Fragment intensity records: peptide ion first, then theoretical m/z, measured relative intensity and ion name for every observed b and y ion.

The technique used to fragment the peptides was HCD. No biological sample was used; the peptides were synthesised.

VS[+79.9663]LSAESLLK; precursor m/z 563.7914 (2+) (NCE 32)
> 147.113 19 = y1
> 260.197 14 = y2
> 267.074 12 = b2
> 373.281 8 = y3
> 374.216 4 = y7++
> 460.313 24 = y4
> 589.356 20 = y5
> 660.393 34 = y6
> 747.425 100 = y7
> 860.509 25 = y8
> 1027.507 11 = y9

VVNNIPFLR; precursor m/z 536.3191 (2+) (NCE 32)
> 175.119 17 = y1
> 199.144 16 = b2
> 313.187 6 = b3
> 427.230 7 = b4
> 435.271 3 = y3
> 532.324 100 = y4
> 540.314 5 = b5
> 645.408 13 = y5
> 759.451 22 = y6
> 873.494 86 = y7
> 972.562 6 = y8

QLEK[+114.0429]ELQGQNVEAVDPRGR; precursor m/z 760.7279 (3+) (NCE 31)
> 175.119 3 = y1
> 242.150 7 = b2
> 243.151 100 = y4++
> 371.193 6 = b3
> 385.717 8 = y7++
> 450.238 3 = y8++
> 485.294 50 = y4
> 556.794 7 = y10++
> 620.823 5 = y11++
> 649.334 36 = y12++
> 713.363 21 = y13++
> 742.373 3 = b5
> 769.905 27 = y14++
> 834.427 38 = y15++
> 899.469 4 = y8
> 955.496 17 = y16++
> 1020.017 20 = y17++
> 1425.719 3 = y13

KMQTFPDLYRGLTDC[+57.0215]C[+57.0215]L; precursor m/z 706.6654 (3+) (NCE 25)
> 132.102 35 = y1
> 260.143 2 = b2
> 292.133 60 = y2
> 388.201 2 = b3
> 424.702 2 = b7++
> 452.163 14 = y3
> 481.244 5 = b8++
> 489.249 5 = b4
> 562.776 2 = b9++
> 567.190 5 = y4
> 636.317 19 = b5
> 640.826 24 = b10++
> 668.238 6 = y5
> 669.337 2 = b11++
> 725.879 61 = b12++
> 741.839 4 = y12++
> 776.403 48 = b13++
> 833.917 99 = b14++
> 848.397 12 = b7
> 913.932 100 = b15++
> 961.481 7 = b8
> 993.947 61 = b16++
> 994.444 61 = y8